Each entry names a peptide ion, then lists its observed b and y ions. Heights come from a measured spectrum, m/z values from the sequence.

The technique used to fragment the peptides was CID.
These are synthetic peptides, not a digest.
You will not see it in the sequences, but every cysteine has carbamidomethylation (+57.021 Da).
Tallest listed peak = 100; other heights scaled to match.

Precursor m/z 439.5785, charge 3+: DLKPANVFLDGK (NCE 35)
[147.113,1] y1
[204.134,7] y2
[216.626,2] y4^2
[229.118,12] b2
[290.160,35] y5^2
[319.161,10] y3
[320.177,17] b6^2
[339.695,13] y6^2
[357.213,3] b3
[369.711,74] b7^2
[396.716,4] y7^2
[432.245,68] y4
[480.761,2] y9^2
[499.787,6] b9^2
[525.303,2] b5
[544.809,74] y10^2
[557.301,7] b10^2
[579.314,100] y5
[601.351,1] y11^2
[639.346,60] b6
[678.382,8] y6
[738.414,30] b7
[885.483,2] b8

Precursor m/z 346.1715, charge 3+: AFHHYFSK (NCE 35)
[147.113,1] y1
[191.110,22] y3^2
[219.113,7] b2
[234.145,3] y2
[247.119,4] b4^2
[272.642,9] y4^2
[328.651,3] b5^2
[356.172,1] b3
[381.213,5] y3
[402.185,3] b6^2
[409.701,100] y6^2
[445.701,3] b7^2
[483.235,18] y7^2
[493.231,4] b4
[544.277,6] y4
[681.336,4] y5

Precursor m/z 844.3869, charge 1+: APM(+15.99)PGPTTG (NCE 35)
[375.187,4] y4
[432.209,3] y5
[470.207,3] b5
[529.262,100] y6
[668.307,6] b7
[676.297,21] y7
[769.355,7] b8
[773.350,4] y8

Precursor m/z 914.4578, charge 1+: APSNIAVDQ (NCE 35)
[370.172,3] b4
[432.209,2] y4
[483.256,29] b5
[545.293,4] y5
[554.293,21] b6
[653.362,70] b7
[659.336,3] y6
[746.368,2] y7
[768.389,100] b8
[843.421,4] y8

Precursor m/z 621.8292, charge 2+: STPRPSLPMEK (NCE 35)
[189.087,2] b2
[276.155,15] y2
[352.686,2] y6^2
[401.212,5] y7^2
[407.196,7] y3
[418.735,7] b8^2
[442.241,14] b4
[479.263,3] y8^2
[484.255,3] b9^2
[504.249,76] y4
[527.789,97] y9^2
[539.294,12] b5
[548.776,15] b10^2
[578.313,15] y10^2
[626.326,2] b6
[704.365,5] y6
[739.410,100] b7
[801.417,24] y7
[836.462,5] b8
[967.503,51] b9
[1054.571,20] y9
[1096.546,61] b10

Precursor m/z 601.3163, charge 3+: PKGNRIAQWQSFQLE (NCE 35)
[261.145,14] y2
[389.203,3] y3
[433.254,3] b8^2
[526.293,4] b9^2
[536.271,4] y4
[590.323,4] b10^2
[623.304,1] y5
[633.839,6] b11^2
[666.405,1] b6
[707.373,14] b12^2
[771.402,100] b13^2
[788.897,1] y13^2
[827.944,72] b14^2

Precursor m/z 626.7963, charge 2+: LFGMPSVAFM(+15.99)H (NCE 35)
[261.160,9] b2
[318.181,29] b3
[402.689,7] y7^2
[449.222,15] b4
[450.181,6] y3
[468.209,2] y8^2
[496.720,4] y9^2
[521.218,8] y4
[546.274,1] b5
[570.254,8] y10^2
[707.318,3] y6
[732.375,4] b7
[803.412,3] b8
[804.371,100] y7
[935.411,3] y8
[992.433,28] y9
[1097.516,1] b10

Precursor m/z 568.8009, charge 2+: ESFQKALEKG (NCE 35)
[204.134,20] y2
[217.082,6] b2
[259.153,3] y5^2
[323.200,6] y6^2
[333.177,17] y3
[346.174,14] b6^2
[364.150,11] b3
[387.229,11] y7^2
[402.716,9] b7^2
[446.261,37] y4
[460.764,57] y8^2
[467.237,23] b8^2
[492.209,29] b4
[504.280,100] y9^2
[517.298,86] y5
[531.285,80] b9^2
[620.304,9] b5
[645.393,37] y6
[691.341,40] b6
[773.452,23] y7
[804.425,31] b7
[920.520,11] y8
[933.468,57] b8
[1007.552,3] y9